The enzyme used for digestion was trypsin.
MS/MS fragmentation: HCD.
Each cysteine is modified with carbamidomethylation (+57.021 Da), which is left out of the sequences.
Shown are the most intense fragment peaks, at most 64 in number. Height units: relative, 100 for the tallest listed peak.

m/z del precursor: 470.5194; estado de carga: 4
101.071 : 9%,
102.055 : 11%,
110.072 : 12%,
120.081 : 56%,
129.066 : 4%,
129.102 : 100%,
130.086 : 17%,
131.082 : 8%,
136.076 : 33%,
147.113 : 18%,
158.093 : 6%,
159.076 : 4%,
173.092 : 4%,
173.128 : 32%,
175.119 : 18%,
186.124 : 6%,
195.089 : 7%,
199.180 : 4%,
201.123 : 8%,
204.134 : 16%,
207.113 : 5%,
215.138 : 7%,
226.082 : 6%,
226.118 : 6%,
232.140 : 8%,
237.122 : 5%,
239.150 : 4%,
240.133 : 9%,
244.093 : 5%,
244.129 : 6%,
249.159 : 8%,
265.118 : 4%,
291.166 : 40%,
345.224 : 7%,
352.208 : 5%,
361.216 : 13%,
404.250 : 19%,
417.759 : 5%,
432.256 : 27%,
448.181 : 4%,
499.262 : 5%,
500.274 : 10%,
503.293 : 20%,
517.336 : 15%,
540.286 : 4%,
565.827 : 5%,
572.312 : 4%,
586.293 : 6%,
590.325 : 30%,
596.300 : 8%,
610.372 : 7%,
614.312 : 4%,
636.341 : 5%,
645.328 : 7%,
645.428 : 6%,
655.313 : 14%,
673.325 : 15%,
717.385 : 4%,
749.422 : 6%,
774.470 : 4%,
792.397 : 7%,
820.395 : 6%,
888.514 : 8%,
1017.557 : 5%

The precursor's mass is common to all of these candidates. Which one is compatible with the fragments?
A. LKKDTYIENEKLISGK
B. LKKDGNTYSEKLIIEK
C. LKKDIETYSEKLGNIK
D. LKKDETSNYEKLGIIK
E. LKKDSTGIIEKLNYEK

(A)

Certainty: near certain
Assignments: 102.055 imm. E, 129.102 y1-H2O, 130.086 y1-NH3, 136.076 imm. Y, 147.113 y1, 186.124 y2-H2O, 204.134 y2, 291.166 y3, 404.250 y4, 500.274 y9-H2O^2, 517.336 y5, 565.827 y10^2, 645.428 y6, 749.422 b6, 774.470 y7, 888.514 y8, 1017.557 y9